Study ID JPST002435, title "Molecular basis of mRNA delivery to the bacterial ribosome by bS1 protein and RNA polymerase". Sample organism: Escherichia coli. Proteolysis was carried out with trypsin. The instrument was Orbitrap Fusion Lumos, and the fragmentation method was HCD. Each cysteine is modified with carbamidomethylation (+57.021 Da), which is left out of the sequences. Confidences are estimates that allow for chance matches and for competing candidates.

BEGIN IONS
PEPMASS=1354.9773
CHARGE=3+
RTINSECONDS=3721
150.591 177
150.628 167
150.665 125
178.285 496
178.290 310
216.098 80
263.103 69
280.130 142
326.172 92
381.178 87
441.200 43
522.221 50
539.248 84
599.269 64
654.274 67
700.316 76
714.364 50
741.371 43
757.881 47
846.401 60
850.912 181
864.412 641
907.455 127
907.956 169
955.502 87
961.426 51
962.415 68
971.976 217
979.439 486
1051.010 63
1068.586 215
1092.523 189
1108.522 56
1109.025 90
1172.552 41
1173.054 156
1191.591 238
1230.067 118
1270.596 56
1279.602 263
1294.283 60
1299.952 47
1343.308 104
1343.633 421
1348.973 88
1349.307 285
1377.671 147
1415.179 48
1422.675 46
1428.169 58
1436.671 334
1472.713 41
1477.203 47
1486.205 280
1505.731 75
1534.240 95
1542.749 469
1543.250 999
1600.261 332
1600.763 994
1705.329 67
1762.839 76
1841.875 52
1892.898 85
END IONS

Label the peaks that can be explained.
int TN = 216.098, y2-NH3 = 263.103, y2 = 280.130, int IDP = 326.172, y3 = 381.178, int DPLD = 441.200, y5-NH3 = 522.221, y5 = 539.248, y6 = 654.274, b12++ = 714.364, b6 = 741.371, b13++ = 757.881, y8-H2O = 846.401, b15++ = 850.912, y8 = 864.412, b16++ = 907.455, b16++ 13C = 907.956, b8 = 955.502, y9-H2O = 961.426, y9-NH3 = 962.415, b17++ = 971.976, y9 = 979.439, b19++ = 1051.010, b9 = 1068.586, y10 = 1092.523, b20++ = 1108.522, b20++ 13C = 1109.025, b21++ = 1172.552, y11 = 1191.591, b22++ = 1230.067, b23-H2O++ = 1270.596, b23++ = 1279.602, b24++ = 1343.633, prec-H2O+++ = 1348.973, prec-NH3+++ = 1349.307, y12 = 1377.671, b25-NH3++ = 1428.169, b25++ = 1436.671, b26-H2O++ = 1477.203, b26++ = 1486.205, y13 = 1505.731, b27-NH3++ = 1534.240, b27++ = 1542.749, b27++ 13C = 1543.250, b28++ = 1600.261, b28++ 13C = 1600.763, b30++ = 1705.329, b31++ = 1762.839, b33++ = 1841.875

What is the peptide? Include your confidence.
KSYPQHTIITEESGELEGTDQDVQWVIDPLDGTTNF
Match probability: 99%

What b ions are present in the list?
b6, b8, b9, b12, b13, b15, b16, b17, b19, b20, b21, b22, b23, b24, b25, b26, b27, b28, b30, b31 and b33.

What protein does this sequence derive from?
Nus factor SuhB (suhB, P0ADG6), residues 57 to 92.